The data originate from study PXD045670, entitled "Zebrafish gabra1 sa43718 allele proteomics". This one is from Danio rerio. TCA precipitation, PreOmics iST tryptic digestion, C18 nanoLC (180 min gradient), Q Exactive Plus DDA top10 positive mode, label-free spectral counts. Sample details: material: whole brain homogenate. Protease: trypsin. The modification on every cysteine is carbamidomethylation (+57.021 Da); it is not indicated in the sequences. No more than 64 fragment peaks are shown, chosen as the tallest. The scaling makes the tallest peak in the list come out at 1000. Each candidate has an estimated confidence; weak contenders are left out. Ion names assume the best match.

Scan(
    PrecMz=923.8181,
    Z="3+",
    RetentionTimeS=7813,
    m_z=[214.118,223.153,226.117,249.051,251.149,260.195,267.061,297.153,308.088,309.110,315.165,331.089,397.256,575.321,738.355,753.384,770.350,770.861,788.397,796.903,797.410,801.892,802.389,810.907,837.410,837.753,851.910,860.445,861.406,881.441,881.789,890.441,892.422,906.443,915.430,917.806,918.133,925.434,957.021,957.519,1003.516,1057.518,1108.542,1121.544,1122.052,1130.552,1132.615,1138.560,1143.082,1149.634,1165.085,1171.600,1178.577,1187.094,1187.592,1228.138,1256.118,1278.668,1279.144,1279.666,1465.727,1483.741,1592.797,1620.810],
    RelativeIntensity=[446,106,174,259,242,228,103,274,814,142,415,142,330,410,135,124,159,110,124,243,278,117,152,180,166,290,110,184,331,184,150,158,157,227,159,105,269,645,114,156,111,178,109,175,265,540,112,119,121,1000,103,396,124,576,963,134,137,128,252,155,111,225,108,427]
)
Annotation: y2 (260.20); y3 (397.26); y10 (1149.63); y10^2 (575.32); y16^2 (957.02); y20^2 (1143.08); y21^2 (1171.60); y22^2 (1228.14); y23^2 (1278.67); b2 (214.12); b3 (315.17); b14 (1483.74); b15 (1620.81); b15^2 (810.91); b21^2 (1130.55); b22^2 (1187.09); y10-NH3 (1132.62); b3-H2O (297.15); b14-H2O (1465.73); b15-H2O^2 (801.89); b15-NH3^2 (802.39); b20-H2O^2 (1057.52); b21-H2O^2 (1121.54); b21-NH3^2 (1122.05); b22-NH3^2 (1178.58); parent-H2O^3 (917.81); parent-NH3^3 (918.13); int. IH-CO (223.15); int. PQ (226.12); int. IH (251.15); y16^2 13C (957.52); b22^2 13C (1187.59)
First choice: VNTLGGEADRLQQTHPQNATQIHLK [90%]
Modified residues: none; Error: +0.2 ppm; Explained intensity: 59%; Protein: Spectrin alpha chain, non-erythrocytic 1 (sptan1, A0A8M9PQF2); Protein positions: 311-335; Stretches of unproven order: V1-N2, G6-D9, R10-T14, P16-Q21, L24-K25